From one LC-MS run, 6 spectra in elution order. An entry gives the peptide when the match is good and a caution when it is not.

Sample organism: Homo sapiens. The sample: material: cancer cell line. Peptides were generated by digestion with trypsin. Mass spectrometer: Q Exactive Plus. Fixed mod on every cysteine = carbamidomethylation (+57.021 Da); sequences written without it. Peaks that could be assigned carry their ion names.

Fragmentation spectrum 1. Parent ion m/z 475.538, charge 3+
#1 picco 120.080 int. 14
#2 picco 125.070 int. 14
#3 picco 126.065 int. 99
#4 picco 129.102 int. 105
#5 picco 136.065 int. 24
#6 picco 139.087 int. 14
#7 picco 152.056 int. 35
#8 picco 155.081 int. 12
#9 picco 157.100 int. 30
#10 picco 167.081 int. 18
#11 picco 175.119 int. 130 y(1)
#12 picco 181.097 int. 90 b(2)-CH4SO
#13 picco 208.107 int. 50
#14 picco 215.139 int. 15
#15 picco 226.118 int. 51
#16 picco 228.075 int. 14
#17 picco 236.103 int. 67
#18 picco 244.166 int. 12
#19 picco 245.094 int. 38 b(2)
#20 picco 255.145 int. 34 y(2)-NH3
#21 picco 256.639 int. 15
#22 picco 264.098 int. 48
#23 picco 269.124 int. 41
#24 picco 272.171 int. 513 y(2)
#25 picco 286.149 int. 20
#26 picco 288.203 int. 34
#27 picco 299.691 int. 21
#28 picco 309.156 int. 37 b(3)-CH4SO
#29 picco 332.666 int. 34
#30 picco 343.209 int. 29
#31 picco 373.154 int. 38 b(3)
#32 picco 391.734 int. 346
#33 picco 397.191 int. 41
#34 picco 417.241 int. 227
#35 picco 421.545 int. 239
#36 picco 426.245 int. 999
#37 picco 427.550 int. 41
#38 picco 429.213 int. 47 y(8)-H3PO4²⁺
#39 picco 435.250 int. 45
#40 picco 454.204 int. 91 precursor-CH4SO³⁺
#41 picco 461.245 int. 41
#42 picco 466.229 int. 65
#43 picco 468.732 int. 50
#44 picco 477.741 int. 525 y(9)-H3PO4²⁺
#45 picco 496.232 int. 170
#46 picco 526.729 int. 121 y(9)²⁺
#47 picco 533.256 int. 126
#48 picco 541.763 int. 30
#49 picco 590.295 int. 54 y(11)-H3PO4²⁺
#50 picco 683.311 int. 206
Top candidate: M(ox)PQPSSGRES(ph)PR 80%; alternatively M(ox)PQPS(ph)SGRESPR 10%; alternatively M(ox)PQPSS(ph)GRESPR 5%
Positional isomers that this scan does not fully resolve.
Species: Homo sapiens

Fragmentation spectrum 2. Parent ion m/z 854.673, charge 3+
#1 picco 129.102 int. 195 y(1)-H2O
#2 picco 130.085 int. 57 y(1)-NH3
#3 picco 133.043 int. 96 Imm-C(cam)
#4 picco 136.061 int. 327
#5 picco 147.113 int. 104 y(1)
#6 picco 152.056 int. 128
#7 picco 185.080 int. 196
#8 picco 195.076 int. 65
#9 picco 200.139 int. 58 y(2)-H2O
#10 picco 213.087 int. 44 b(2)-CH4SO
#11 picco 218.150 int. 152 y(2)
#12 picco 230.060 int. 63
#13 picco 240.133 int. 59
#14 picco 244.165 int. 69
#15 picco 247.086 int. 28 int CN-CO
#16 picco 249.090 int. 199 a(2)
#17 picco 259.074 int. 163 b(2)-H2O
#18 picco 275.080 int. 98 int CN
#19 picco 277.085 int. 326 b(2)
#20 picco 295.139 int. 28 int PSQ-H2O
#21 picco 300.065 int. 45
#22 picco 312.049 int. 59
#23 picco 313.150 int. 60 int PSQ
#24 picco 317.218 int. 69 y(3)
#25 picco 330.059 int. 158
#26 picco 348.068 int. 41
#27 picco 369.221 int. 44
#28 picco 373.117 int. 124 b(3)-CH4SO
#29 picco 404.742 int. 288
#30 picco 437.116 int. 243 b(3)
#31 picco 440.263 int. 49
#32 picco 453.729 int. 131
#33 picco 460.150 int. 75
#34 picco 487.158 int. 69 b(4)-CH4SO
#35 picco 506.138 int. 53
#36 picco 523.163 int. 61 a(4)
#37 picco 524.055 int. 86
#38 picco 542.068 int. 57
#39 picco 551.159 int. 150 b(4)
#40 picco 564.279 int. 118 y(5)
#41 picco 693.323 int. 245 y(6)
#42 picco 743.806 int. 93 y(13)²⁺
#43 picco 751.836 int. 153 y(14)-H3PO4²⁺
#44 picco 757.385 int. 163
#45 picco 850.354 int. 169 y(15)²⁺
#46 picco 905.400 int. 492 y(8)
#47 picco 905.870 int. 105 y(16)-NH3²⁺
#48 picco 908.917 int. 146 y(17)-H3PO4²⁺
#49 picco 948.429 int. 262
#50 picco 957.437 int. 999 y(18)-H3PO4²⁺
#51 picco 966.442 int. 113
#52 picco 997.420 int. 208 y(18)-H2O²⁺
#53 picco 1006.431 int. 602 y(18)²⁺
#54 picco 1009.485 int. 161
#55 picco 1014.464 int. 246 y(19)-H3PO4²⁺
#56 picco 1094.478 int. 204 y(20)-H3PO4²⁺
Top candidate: M(ox)ECNPSQVNGSRNS(ph)PDECSVAK 75%; alternatively M(ox)ECNPSQVNGS(ph)RNSPDECSVAK 20%
Positional isomers that this scan does not fully resolve.
Species: Homo sapiens

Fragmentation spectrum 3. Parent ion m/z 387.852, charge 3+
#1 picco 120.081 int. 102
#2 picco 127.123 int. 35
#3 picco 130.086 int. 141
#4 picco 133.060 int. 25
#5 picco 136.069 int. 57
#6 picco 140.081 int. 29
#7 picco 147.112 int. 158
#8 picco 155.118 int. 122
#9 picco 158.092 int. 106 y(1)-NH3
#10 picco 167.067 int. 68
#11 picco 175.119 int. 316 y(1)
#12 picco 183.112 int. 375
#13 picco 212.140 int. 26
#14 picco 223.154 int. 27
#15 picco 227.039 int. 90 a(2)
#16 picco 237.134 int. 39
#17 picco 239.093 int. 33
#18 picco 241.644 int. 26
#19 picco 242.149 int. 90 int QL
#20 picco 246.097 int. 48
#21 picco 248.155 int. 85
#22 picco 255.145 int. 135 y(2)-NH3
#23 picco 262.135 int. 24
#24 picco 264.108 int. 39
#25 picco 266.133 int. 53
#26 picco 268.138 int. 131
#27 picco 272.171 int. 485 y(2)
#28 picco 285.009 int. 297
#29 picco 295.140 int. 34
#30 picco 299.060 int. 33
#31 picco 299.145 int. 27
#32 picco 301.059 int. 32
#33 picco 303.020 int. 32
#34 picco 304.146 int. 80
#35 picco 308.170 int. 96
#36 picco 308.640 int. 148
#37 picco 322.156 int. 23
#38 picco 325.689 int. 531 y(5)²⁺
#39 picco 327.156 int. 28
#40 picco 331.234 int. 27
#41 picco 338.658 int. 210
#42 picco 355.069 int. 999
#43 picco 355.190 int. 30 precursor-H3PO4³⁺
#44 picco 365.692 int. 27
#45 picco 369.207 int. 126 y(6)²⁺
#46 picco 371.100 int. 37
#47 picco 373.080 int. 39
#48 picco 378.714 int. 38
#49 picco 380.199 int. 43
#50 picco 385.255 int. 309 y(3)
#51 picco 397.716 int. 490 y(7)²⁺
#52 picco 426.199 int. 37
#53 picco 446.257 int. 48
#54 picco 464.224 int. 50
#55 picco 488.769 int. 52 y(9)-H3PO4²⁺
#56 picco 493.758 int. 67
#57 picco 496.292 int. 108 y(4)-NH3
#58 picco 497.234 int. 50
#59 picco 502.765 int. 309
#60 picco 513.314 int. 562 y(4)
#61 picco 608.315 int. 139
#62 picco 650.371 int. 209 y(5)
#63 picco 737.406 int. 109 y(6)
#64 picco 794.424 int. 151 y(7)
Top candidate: SS(ph)LGSHQLPR 90%; alternatively S(ph)SLGSHQLPR 10%
Positional isomers that this scan does not fully resolve.
Chemical formula: C45H77N16O18P
Species: Homo sapiens

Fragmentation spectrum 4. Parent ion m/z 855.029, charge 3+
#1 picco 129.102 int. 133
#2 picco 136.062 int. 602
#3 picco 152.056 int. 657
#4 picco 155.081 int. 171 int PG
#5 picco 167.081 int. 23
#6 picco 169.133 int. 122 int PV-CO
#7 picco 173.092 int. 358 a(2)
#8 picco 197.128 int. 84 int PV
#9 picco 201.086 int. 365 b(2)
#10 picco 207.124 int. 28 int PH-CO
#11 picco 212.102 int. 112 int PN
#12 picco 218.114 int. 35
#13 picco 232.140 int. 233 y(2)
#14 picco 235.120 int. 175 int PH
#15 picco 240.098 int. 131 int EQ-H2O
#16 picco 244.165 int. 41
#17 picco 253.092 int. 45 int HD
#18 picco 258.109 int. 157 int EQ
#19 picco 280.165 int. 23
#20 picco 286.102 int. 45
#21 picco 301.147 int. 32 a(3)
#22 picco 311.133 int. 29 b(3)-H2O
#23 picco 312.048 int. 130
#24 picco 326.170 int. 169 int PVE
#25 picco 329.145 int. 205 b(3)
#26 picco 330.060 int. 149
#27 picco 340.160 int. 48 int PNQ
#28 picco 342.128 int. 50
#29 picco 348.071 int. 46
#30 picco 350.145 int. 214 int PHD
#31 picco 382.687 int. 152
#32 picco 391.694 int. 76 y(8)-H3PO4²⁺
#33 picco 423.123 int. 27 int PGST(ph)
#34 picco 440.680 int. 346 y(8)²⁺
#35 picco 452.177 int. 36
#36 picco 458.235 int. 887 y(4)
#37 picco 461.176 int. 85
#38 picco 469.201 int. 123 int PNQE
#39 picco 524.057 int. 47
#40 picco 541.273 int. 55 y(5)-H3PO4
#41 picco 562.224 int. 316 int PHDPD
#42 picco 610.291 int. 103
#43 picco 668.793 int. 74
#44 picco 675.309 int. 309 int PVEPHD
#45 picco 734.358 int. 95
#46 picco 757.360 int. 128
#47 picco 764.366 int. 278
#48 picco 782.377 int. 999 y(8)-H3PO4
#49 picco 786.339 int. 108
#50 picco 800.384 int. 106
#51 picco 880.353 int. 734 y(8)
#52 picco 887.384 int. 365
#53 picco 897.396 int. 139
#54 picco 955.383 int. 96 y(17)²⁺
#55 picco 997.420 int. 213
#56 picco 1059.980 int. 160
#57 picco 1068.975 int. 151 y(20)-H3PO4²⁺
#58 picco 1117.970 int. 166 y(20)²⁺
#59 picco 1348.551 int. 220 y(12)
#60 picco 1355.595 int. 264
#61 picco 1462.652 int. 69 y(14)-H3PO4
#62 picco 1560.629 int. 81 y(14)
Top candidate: AEQPVEPHDPDPNQEPGST(ph)PEGR 85%; alternatively none of these 15%
Chemical formula: C103H156N31O44P
Species: Homo sapiens

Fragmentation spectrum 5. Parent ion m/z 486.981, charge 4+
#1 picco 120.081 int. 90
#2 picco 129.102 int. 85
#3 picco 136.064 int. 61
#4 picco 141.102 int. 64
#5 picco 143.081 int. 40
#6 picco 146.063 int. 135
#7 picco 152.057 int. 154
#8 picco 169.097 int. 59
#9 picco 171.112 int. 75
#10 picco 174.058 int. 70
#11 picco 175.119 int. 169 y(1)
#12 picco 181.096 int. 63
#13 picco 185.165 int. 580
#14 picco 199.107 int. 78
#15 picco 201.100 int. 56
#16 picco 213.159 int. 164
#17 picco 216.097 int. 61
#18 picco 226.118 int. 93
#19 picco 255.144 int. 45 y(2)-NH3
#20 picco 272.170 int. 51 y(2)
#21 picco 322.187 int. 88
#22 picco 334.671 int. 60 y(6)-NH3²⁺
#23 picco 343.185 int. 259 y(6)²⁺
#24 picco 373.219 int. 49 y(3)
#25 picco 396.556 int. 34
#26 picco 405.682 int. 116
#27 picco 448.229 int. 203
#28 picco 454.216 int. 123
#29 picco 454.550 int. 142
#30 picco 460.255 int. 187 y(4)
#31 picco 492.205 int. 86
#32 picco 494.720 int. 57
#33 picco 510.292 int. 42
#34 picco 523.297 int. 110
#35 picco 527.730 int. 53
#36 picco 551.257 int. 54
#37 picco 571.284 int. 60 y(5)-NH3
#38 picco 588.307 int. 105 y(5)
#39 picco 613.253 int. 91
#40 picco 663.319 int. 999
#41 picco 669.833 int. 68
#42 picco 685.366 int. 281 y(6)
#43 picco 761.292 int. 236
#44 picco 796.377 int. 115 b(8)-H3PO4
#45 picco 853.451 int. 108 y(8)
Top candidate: SDKS(ph)PDLAPTPAPQSTPR 60%; alternatively S(ph)DKSPDLAPTPAPQSTPR 15%; alternatively SDKSPDLAPT(ph)PAPQSTPR 15%
Positional isomers that this scan does not fully resolve.
Species: Homo sapiens

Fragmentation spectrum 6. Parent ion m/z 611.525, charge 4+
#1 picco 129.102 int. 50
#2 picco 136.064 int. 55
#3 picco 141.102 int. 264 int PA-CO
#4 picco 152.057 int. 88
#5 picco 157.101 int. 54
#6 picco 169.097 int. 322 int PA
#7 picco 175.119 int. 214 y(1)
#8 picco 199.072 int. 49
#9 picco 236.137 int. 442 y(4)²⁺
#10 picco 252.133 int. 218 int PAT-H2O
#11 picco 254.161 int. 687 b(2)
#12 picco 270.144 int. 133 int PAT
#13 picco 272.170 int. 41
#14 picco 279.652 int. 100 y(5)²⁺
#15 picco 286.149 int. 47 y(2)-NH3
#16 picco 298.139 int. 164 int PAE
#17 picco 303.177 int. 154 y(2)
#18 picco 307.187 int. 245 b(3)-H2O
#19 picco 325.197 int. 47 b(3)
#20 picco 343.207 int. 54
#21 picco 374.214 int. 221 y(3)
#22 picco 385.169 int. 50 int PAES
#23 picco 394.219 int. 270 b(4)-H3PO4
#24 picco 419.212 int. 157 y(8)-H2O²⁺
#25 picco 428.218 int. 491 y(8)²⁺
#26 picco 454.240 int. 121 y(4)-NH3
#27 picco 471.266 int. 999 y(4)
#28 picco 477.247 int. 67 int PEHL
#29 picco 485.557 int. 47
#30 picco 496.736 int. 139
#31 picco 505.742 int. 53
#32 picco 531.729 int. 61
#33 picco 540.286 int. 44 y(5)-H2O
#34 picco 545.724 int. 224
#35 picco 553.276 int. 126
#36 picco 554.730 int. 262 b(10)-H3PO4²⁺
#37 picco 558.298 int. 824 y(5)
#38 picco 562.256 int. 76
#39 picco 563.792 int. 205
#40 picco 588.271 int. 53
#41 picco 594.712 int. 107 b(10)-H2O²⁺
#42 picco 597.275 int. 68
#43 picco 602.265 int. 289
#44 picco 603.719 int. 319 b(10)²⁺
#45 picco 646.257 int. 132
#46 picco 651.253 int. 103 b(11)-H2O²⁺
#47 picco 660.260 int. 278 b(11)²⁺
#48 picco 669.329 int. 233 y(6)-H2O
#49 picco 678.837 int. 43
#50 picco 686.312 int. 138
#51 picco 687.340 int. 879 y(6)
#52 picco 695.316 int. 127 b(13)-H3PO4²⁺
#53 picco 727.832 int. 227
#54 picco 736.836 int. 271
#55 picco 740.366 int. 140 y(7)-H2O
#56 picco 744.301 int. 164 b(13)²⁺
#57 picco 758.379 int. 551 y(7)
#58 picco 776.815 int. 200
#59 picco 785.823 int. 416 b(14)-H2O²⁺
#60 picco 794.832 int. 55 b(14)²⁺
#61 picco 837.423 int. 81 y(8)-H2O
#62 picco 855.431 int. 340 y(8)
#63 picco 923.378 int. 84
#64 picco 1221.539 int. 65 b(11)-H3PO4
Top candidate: RPAS(ph)PSS(ph)PEHLPATPAESPAQR 75%; alternatively RPAS(ph)PS(ph)SPEHLPATPAESPAQR 15%; alternatively RPASPS(ph)S(ph)PEHLPATPAESPAQR 10%
Positional isomers that this scan does not fully resolve.
Species: Homo sapiens